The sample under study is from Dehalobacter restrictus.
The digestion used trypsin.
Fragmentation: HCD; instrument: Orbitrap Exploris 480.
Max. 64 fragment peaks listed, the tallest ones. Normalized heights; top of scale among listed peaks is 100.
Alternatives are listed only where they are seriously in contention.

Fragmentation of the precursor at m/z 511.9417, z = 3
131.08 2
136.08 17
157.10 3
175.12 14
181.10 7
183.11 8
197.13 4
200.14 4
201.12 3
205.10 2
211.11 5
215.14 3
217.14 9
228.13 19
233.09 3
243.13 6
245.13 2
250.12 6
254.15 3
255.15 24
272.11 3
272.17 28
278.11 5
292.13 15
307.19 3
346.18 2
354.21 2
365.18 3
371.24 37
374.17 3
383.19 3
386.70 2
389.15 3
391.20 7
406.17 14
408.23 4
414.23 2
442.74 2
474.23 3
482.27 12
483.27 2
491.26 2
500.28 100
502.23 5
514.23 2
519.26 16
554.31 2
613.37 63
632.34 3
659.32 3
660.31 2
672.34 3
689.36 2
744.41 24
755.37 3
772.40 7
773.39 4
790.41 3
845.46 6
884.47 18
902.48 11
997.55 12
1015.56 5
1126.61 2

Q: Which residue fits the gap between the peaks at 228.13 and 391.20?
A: Spacing 163.07 -> tyrosine (Y), residue mass 163.06.

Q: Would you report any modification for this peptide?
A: None to report.

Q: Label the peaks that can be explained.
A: immonium Y at 136.08, y1 at 175.12, internal VP at 197.13, a2 at 200.14, internal TM-CO at 205.10, b2-NH3 at 211.11, internal IE-CO at 215.14, internal MI-CO at 217.14, b2 at 228.13, internal TM at 233.09, internal IE at 243.13, internal MI at 245.13, internal NY-CO at 250.12, y2-NH3 at 255.15, y2 at 272.17, internal NY at 278.11, internal YQ at 292.13, y5++ at 307.19, internal TMI at 346.18, y3-NH3 at 354.21, y3 at 371.24, b3-NH3 at 374.17, b3 at 391.20, internal NYQ at 406.17, y7-H2O++ at 414.23, y8-H2O++ at 442.74, y4-H2O at 482.27, a4 at 491.26, y4 at 500.28, b4-NH3 at 502.23, b4 at 519.26, y5 at 613.37, b5 at 632.34, b6-NH3 at 672.34, b6 at 689.36, y6 at 744.41, b7-H2O at 772.40, b7 at 790.41, y7 at 845.46, y8-H2O at 884.47, y8 at 902.48, y9-H2O at 997.55, y9 at 1015.56

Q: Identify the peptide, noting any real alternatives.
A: INYQIGTMIEVPR
Probability correct: 0.99
Competing matches: none

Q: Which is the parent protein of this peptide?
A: Pyruvate, phosphate dikinase (GQ588_03370, A0A857DGC1), residues 747 to 759.